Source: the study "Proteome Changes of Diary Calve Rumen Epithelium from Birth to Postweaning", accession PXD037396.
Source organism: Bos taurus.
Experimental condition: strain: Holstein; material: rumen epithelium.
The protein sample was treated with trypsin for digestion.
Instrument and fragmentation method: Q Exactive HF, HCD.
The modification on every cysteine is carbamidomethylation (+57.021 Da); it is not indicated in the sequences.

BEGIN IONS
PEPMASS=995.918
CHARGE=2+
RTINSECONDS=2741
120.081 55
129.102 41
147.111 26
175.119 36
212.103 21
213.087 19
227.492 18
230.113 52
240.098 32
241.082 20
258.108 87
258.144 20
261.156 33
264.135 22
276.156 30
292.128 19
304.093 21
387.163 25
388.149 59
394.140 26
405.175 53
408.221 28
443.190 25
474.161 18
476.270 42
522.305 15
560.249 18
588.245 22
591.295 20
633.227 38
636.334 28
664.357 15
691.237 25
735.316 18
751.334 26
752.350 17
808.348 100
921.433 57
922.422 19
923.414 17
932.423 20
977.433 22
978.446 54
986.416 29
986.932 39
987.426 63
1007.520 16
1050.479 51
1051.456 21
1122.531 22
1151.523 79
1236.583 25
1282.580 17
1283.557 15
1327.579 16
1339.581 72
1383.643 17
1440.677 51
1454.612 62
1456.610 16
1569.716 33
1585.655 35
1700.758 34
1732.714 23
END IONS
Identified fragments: 147.111 is y1, 276.156 is y2, 476.270 is y4, 591.295 is y5, 751.334 is y6, 808.348 is y7, 921.433 is y8, 1050.479 is y9, 1151.523 is y10, 1282.580 is y11, 1339.581 is y12, 1454.612 is y13, 1585.655 is y14, 1732.714 is y15, 258.108 is b2, 405.175 is b3, 129.102 is y1-H2O, 258.144 is y2-H2O, 240.098 is b2-H2O, 241.082 is b2-NH3, 387.163 is b3-H2O, 388.149 is b3-NH3, 633.227 is b5-H2O, 691.237 is b6-NH3, 230.113 is a2, 986.416 is prec-H2O 2+, 304.093 is MDG internal, 394.140 is FMD internal, 120.081 is Imm-F
Interpretation: QEFMDGMTELGCDSIEK selected as M+1
Match probability: 0.90
Elemental formula: C81H128N20O32S3
Calculated mass: 1988.8166 Da
Matched intensity: 58%
Backbone bonds with an ion: 14 of 16
Order not fixed by the main ion series: Q1-E2, S14-I15
Further peaks fit a co-eluting peptide: [-17.0265]-QYM[+15.9949]EGFNDELEAFKDR, charge 2, m/z 995.93; its peaks: 175.119 is y1, 1007.520 is y8, 1236.583 is y10, 1383.643 is y11, 1440.677 is y12, 1569.716 is y13